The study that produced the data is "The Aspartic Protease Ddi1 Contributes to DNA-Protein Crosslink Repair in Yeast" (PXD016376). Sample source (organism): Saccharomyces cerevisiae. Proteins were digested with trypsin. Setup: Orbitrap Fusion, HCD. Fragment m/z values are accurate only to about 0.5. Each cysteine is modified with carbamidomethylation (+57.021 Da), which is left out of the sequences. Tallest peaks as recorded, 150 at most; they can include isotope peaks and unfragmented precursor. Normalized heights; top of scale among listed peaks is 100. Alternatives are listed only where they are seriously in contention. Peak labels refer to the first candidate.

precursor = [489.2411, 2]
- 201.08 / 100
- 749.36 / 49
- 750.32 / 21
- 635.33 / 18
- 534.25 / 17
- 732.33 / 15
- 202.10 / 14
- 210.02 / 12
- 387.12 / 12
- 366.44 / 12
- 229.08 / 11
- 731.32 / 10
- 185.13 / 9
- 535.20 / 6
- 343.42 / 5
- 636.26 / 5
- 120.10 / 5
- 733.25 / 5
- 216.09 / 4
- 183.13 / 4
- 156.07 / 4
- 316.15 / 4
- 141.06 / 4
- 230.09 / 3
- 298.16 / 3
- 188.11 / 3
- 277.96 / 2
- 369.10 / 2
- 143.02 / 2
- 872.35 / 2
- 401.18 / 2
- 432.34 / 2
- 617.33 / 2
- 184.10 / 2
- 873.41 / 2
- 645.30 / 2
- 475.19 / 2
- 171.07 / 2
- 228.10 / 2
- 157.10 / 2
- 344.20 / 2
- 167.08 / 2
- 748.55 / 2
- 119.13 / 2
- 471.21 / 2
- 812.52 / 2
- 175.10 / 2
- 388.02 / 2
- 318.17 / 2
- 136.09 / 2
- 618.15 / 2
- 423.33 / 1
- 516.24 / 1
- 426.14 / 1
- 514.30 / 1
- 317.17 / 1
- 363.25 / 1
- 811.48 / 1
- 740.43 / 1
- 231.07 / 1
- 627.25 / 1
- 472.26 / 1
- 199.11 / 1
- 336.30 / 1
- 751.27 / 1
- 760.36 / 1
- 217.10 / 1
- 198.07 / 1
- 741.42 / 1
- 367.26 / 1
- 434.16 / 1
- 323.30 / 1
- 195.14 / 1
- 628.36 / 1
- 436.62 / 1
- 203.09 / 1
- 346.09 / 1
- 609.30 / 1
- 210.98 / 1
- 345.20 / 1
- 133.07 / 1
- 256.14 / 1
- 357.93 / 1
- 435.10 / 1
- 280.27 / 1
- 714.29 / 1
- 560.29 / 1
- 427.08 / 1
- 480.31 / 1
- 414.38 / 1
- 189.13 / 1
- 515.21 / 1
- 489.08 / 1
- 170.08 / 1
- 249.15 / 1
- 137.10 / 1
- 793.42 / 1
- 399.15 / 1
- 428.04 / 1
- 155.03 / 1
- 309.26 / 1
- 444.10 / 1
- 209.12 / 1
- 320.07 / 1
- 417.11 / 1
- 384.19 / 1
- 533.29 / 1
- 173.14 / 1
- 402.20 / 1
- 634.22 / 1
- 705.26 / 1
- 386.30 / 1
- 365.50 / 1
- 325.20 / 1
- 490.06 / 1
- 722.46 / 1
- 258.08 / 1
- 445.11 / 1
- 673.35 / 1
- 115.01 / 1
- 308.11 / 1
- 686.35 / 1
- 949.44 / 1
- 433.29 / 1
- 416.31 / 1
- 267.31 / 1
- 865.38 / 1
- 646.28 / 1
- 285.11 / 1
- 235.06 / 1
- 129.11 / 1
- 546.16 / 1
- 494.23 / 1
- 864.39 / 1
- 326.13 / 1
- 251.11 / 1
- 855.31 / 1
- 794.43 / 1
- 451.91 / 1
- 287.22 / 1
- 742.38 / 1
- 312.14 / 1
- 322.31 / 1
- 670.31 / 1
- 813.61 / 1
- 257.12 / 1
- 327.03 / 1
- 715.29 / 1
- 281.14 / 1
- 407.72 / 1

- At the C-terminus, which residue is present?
  R (arginine).

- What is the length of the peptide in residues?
  Length: 8 residues.

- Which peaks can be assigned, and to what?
  120.10 -> immonium F | 185.13 -> y(1) | 201.08 -> a(2) | 229.08 -> b(2) | 298.16 -> y(2)-18 | 316.15 -> y(2) | 366.44 -> y(6)-18(2+) | 369.10 -> y(3)-18 | 387.12 -> y(3) | 388.02 -> y(3)+i | 534.25 -> y(4) | 535.20 -> y(4)+i | 617.33 -> y(5)-18 | 635.33 -> y(5) | 636.26 -> y(5)+i | 731.32 -> y(6)-18 | 732.33 -> y(6)-17 | 733.25 -> y(6)-17+i | 749.36 -> y(6) | 750.32 -> y(6)+i

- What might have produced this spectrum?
  DINTFAMR[Label:13C(6)15N(4)]
ID confidence: 0.99
Other contenders: none found

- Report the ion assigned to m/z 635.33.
  mz=635.33; ion=y(5); description=the last 5 residues (TFAMR), charge 1+